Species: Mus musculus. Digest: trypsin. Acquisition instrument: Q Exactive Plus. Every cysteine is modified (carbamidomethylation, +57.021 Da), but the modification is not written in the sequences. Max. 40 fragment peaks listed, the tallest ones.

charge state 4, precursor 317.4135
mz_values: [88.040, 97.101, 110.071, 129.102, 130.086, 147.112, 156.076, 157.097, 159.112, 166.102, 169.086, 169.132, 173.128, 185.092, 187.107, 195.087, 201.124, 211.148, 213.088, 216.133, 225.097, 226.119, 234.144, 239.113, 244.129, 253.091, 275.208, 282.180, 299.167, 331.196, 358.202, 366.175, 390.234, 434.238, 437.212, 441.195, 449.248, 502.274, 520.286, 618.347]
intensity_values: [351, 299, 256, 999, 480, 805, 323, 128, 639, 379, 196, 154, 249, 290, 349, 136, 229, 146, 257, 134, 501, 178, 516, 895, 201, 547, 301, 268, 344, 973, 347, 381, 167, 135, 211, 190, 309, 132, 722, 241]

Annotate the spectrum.
147.11	y1 +K
275.21	y2 +K
390.23	y3 +D
618.35	y5 +DI
358.20	y6^2 +P
226.12	y8^4 +AD
253.09	b2 +N[+0.9840]H
366.18	b3 +I
437.21	b4 +A
129.10	y1-18
130.09	y1-17
187.11	y3-17^2
88.04	a1
225.10	a2
441.20	internal DPDI
110.07	imm. H

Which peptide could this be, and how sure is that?
N[+0.9840]HIADPDIDKK
Match confidence: 98%
Lower-ranked matches: none found